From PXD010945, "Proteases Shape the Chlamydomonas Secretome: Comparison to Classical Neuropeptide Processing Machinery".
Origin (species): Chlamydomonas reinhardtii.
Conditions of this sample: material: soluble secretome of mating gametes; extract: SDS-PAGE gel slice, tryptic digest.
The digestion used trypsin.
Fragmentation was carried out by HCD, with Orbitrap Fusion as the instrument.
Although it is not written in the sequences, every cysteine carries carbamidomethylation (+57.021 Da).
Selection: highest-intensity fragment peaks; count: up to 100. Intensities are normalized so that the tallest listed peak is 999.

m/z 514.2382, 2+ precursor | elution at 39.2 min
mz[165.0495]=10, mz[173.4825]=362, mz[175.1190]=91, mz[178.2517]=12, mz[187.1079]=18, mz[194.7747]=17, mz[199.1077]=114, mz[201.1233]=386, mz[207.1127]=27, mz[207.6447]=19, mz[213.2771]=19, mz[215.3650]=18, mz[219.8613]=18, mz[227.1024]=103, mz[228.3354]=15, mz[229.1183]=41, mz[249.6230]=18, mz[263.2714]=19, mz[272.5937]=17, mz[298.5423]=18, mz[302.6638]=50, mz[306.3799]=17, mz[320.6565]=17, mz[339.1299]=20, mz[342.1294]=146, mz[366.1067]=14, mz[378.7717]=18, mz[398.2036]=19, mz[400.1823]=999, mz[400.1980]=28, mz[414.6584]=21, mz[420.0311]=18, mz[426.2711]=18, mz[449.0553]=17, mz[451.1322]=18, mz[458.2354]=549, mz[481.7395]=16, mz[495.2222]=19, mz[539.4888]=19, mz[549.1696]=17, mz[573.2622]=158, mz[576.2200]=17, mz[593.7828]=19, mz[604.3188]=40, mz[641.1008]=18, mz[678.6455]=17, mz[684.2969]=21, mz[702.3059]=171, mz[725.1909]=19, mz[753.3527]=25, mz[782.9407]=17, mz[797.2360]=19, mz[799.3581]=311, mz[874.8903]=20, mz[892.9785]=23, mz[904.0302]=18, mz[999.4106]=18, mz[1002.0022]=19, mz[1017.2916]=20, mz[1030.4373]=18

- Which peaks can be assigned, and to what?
  y1 (175.1190), PE-CO internal (199.1077), a2 (201.1233), PE internal (227.1024), b2 (229.1183), PED internal (342.1294), y7^2+ (400.1823), y4 (458.2354), y5 (573.2622), y6-H2O (684.2969), y6 (702.3059), y7 (799.3581)

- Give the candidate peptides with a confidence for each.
  DIPEDPADR
Estimated probability: 99%

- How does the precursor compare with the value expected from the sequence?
  The mass error is 0.0 ppm, as the calculated m/z is 514.2382.

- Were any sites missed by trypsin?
  No.

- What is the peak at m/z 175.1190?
  The signal at m/z 175.1190 corresponds to y1, namely the last residue (R), charge 1+.

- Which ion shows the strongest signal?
  The ion y7^2+ accounts for m/z 400.1823: the last 7 residues (PEDPADR), charge 2+.